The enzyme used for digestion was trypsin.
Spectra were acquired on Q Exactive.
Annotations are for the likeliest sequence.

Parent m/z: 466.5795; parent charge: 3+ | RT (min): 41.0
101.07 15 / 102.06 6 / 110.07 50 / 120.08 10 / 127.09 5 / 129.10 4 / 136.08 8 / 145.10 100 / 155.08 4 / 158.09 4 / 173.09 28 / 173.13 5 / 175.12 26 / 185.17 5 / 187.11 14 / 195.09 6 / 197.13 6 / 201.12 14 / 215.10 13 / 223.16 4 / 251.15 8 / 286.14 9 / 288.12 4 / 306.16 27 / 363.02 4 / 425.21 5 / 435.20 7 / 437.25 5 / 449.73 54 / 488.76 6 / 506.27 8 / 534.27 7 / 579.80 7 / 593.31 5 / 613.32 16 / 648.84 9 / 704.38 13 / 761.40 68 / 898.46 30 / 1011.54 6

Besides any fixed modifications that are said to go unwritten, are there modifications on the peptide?
Nope.

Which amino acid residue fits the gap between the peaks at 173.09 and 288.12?
The match is aspartate (D): gap 115.03, residue mass 115.03.

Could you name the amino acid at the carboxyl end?
R (arginine).

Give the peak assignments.
y(1) +R at 175.12, y(2) +M at 306.16, y(3) +E at 435.20, y(4) +V at 534.27, y(6) +GL at 704.38, y(7) +G at 761.40, y(8) +H at 898.46, y(8)^2 at 449.73, y(9) +L at 1011.54, y(9)^2 at 506.27, y(11)^2 +DV at 613.32, y(12)^2 +A at 648.84, b(2) +TA at 173.09, b(3) +D at 288.12, y(1)-NH3 at 158.09, b(2)-H2O at 155.08, a(2) at 145.10, int(DV-CO) at 187.11, int(HG) at 195.09, int(DV) at 215.10, int(LH-CO) at 223.16, int(LH) at 251.15, int(ADV) at 286.14, imm E at 102.06, imm H at 110.07

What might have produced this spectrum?
TADVLHGGLVEMR
Conf.: 0.99